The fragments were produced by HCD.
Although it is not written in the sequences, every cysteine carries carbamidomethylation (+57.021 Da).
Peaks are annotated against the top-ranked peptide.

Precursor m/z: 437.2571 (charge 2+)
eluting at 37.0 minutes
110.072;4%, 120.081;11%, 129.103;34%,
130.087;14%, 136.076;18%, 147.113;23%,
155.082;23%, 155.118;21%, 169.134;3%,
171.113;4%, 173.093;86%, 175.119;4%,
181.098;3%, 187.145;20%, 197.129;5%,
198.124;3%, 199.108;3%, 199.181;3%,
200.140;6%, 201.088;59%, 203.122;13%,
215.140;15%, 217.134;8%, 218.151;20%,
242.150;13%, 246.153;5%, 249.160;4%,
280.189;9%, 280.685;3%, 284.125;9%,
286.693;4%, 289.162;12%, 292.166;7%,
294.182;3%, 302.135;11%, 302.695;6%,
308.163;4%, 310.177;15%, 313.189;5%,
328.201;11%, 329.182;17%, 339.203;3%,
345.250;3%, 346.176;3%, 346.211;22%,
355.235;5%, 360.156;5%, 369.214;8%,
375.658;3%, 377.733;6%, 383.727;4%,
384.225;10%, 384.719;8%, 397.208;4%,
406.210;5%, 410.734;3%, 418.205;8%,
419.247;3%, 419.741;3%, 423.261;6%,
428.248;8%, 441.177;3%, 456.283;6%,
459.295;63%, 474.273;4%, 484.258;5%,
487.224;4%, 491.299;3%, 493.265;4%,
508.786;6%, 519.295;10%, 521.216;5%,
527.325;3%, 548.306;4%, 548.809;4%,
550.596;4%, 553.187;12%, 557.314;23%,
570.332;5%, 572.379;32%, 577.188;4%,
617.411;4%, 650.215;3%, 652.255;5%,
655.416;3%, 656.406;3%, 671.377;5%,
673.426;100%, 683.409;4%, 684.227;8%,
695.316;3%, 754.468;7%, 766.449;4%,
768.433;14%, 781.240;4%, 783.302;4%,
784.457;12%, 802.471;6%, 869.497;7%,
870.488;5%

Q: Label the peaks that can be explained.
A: 147.113 is y1 | 218.151 is y2 | 346.211 is y3 | 459.295 is y4 | 572.379 is y5 | 286.693 is y5 2+ | 673.426 is y6 | 802.471 is y7 | 201.088 is b2 | 302.135 is b3 | 129.103 is y1-H2O | 130.087 is y1-NH3 | 200.140 is y2-H2O | 328.201 is y3-H2O | 329.182 is y3-NH3 | 655.416 is y6-H2O | 656.406 is y6-NH3 | 784.457 is y7-H2O | 284.125 is b3-H2O | 397.208 is b4-H2O | 173.093 is a2 | 428.248 is precursor-H2O 2+ | 187.145 is int. TL-CO | 197.129 is int. TL-H2O | 215.140 is int. TL | 242.150 is int. LQ | 313.189 is int. LQA | 355.235 is int. LLQ | 456.283 is int. TLLQ

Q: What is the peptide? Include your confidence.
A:
#1 AETLLQAK [99%]

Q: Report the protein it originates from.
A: Tyrosine-protein phosphatase non-receptor type 6 (PTPN6, P29350), residues 120 to 127.

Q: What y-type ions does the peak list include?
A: y1, y2, y3, y4, y5, y6 and y7.